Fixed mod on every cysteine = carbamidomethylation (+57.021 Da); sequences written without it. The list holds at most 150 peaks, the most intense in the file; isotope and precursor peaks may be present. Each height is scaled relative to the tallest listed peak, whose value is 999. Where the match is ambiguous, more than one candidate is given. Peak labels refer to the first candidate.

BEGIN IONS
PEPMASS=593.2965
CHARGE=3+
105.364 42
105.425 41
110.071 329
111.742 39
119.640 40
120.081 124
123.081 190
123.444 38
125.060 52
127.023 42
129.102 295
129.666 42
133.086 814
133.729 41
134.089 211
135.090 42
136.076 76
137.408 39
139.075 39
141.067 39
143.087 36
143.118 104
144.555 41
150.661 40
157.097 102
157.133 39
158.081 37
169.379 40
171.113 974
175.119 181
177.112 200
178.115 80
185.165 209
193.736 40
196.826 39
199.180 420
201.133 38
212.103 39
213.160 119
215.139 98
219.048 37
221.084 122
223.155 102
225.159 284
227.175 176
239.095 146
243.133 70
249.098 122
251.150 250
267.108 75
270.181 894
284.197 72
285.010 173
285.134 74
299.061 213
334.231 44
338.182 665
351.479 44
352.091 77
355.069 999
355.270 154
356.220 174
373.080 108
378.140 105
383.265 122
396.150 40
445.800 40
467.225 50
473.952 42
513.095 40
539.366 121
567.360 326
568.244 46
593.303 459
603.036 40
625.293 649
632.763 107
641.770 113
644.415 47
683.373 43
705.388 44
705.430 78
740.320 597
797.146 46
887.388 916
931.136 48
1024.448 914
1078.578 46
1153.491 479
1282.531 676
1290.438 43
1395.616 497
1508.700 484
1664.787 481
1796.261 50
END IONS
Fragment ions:
  175.119 y1
  338.182 y2
  467.225 y3
  625.293 y5
  740.320 y6
  887.388 y7
  1024.448 y8
  1153.491 y9
  1282.531 y10
  641.770 y10 2+
  1395.616 y11
  1508.700 y12
  1664.787 y14
  171.113 b2
  270.181 b3
  383.265 b4
  568.244 y9-H2O 2+
  632.763 y10-H2O 2+
  143.118 a2
  355.270 a4
  129.102 internal GV-CO
  157.097 internal GV
  185.165 internal VL-CO
  199.180 internal LI-CO
  213.160 internal VL
  215.139 internal IE-CO
  227.175 internal LI
  243.133 internal IE
  249.098 internal EH-H2O
  267.108 internal EH
  285.134 internal HF
  356.220 internal LIE
  378.140 internal EEH-H2O
  396.150 internal EEH
  110.071 imm(H)
  120.081 imm(F)
  136.076 imm(Y)
Interpretation: IGVLIEEHFDGTEYR
Confidence in the match: firm
Mods: none | Precursor error: -0.3 ppm | Observed mass: 1776.868 Da | Order not shown by the fragments: G11-T12

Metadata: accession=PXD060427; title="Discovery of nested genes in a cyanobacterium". Derived from Synechocystis sp. PCC 6803. The study combined ribosome profiling and deep proteomics to identify nested genes in the cyanobacterium Synechocystis sp. PCC 6803. FLAG-tagged proteins, including nested-gene products and their host-gene products, with sfGFP-FLAG as control, were expressed from a rhamnose-inducible plasmid and subjected to anti-FLAG co-immunoprecipitation in triplicate. The sample: strain: PCC 6803; material: cells; genotype: wild type with plasmid pVZ322S expressing Chr1_116115-3xFLAG; treatment: bait: Chr1_116115-3xFLAG; time: 24 h after rhamnose induction; medium: CD medium (high-density cultivation); extract: anti-FLAG co-immunoprecipitation eluate. Digestion was done with trypsin. The instrument used was Q Exactive HF. Multiply charged fragments may be listed at their singly charged m/z, since the data were charge-deconvoluted.